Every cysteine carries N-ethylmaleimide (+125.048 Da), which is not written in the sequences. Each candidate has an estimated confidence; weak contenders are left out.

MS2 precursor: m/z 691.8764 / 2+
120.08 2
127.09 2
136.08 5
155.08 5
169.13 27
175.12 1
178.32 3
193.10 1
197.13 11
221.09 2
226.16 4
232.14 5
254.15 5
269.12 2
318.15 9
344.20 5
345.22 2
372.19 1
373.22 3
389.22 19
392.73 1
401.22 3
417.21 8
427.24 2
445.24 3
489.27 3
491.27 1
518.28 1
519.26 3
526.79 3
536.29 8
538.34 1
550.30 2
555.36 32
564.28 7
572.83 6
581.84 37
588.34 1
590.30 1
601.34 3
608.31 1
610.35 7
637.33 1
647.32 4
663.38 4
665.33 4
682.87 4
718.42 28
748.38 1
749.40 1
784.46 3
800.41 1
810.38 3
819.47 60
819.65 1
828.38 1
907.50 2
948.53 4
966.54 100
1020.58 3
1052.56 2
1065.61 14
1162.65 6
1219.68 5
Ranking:
1. YGPVFTYPLLGR - confident, 99%
Modifications: none; Molecular formula: C68H99N15O16; Theoretical neutral mass: 1381.7394 Da; Matched intensity: 89%; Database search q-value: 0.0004; Order not fixed by the main ion series: P8-L9
Peak assignments: [(175.12, "y1 +R"), (232.14, "y2 +G"), (345.22, "y3 +L"), (555.36, "y5 +PL"), (718.42, "y6 +Y"), (819.47, "y7 +T"), (966.54, "y8 +F"), (1065.61, "y9 +V"), (1162.65, "y10 +P"), (581.84, "y10 2+"), (1219.68, "y11 +G"), (610.35, "y11 2+"), (221.09, "b2 +YG"), (318.15, "b3 +P"), (417.21, "b4 +V"), (564.28, "b5 +F"), (665.33, "b6 +T"), (538.34, "y5-NH3"), (948.53, "y8-H2O"), (572.83, "y10-H2O 2+"), (601.34, "y11-H2O 2+"), (647.32, "b6-H2O"), (810.38, "b7-H2O"), (193.10, "a2"), (389.22, "a4"), (536.29, "a5"), (682.87, "precursor-H2O 2+"), (127.09, "int(GP-CO)"), (155.08, "int(GP)"), (169.13, "int(PV-CO)"), (197.13, "int(PV)"), (254.15, "int(GPV)"), (344.20, "int(PVF)"), (401.22, "int(GPVF)"), (445.24, "int(PVFT)"), (608.31, "int(PVFTY)"), (120.08, "Imm-F"), (136.08, "Imm-Y")]

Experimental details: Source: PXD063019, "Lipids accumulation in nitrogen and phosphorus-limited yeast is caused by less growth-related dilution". Species in the dataset: Yarrowia lipolytica and Rhodotorula toruloides. The enzyme used for digestion was trypsin. Precursors were fragmented using HCD.